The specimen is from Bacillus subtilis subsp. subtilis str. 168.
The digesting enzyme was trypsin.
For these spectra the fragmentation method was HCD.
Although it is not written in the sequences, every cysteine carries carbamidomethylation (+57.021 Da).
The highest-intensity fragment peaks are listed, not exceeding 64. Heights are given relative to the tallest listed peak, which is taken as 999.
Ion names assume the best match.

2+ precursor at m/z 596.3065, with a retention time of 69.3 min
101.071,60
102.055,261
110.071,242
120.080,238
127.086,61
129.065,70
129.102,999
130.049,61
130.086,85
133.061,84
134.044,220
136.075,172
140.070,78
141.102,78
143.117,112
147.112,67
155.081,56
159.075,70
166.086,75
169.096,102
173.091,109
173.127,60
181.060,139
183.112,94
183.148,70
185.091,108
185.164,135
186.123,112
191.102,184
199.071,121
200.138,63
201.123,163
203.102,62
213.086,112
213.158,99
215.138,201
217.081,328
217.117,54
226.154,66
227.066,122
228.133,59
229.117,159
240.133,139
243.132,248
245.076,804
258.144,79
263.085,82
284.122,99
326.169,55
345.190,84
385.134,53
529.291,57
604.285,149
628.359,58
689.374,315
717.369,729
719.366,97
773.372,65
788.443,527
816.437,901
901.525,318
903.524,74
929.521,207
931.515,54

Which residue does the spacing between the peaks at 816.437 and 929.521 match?
A difference of 113.084 is observed; it matches leucine or isoleucine (L/I), residue mass 113.084.

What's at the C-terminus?
D (aspartate).

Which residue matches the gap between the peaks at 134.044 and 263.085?
Difference 129.041, in line with glutamate (E) (residue mass 129.043).

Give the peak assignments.
134.044 (y1 +D), 263.085 (y2 +E), 173.091 (b2 +TA), 604.285 (b6), 717.369 (b7 +I), 816.437 (b8 +V), 929.521 (b9 +I), 245.076 (y2-H2O), 155.081 (b2-H2O), 689.374 (a7), 788.443 (a8), 901.525 (a9), 102.055 (imm E)

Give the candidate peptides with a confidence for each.
TARSMGIVIED - 99%